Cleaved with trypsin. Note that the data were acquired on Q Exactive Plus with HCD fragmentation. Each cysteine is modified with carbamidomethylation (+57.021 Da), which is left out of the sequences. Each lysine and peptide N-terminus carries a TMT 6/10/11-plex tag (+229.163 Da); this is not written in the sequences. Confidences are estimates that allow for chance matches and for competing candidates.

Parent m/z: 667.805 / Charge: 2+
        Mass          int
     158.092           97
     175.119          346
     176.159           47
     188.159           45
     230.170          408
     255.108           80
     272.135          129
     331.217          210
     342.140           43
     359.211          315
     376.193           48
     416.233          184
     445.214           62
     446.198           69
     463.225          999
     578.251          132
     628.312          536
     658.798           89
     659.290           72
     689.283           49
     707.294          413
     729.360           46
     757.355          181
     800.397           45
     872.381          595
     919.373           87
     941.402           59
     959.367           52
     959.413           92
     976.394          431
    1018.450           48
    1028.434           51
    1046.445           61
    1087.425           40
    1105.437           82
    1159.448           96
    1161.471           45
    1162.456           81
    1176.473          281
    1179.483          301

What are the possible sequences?
EGPDEDSSNR
ID confidence: 0.99

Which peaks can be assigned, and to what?
mz,ion
158.092,y(1)-NH3
175.119,y(1)
230.170,tag ion
272.135,y(2)-NH3
331.217,a(1)
359.211,b(1)
376.193,y(3)
416.233,b(2)
445.214,y(4)-H2O
446.198,y(4)-NH3
463.225,y(4)
578.251,y(5)
628.312,b(4)
658.798,precursor-H2O²⁺
659.290,precursor-NH3²⁺
689.283,y(6)-H2O
707.294,y(6)
729.360,a(5)
757.355,b(5)
872.381,b(6)
919.373,y(8)
941.402,b(7)-H2O
959.367,y(9)-NH3
959.413,b(7)
976.394,y(9)
1018.450,a(8)
1028.434,b(8)-H2O
1046.445,b(8)

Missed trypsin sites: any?
None were missed.